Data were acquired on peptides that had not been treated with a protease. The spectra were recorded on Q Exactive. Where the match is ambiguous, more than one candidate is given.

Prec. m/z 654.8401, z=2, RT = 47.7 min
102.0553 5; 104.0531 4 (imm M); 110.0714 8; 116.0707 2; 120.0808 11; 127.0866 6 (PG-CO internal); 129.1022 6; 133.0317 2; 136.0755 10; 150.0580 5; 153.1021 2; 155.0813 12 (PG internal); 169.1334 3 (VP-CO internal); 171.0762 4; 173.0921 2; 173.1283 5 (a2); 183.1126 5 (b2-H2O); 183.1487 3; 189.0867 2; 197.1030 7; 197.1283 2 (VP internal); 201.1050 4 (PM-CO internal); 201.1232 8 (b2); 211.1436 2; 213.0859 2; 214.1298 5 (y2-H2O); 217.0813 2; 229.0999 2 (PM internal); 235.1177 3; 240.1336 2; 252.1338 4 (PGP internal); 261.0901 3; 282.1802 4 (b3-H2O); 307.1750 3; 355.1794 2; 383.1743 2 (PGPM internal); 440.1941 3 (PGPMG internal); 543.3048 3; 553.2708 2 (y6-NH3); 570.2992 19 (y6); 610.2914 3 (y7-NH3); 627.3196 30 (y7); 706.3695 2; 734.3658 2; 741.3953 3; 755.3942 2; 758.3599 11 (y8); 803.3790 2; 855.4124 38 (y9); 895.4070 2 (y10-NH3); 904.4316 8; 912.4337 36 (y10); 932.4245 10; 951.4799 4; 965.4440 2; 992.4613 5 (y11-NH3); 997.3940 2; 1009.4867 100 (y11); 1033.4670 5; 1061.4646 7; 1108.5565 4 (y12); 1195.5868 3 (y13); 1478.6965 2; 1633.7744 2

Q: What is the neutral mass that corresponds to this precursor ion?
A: By the relation M = (m/z − 1.00728) × 2, M is 1307.666 Da.

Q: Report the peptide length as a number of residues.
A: The peptide is 14 residues long.

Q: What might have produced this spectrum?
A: ISVPGPMGPSGPRG
Reliability: 98%

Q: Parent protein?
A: Collagen alpha-1(I) chain (COL1A1, P02452), residues 175 to 188.

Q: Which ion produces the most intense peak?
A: The peak at m/z 1009.4867 is the ion y11, which here means the last 11 residues (PGPMGPSGPRG), charge 1+.

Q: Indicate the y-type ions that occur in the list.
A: y6, y7, y8, y9, y10, y11, y12 and y13.

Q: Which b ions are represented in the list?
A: b2.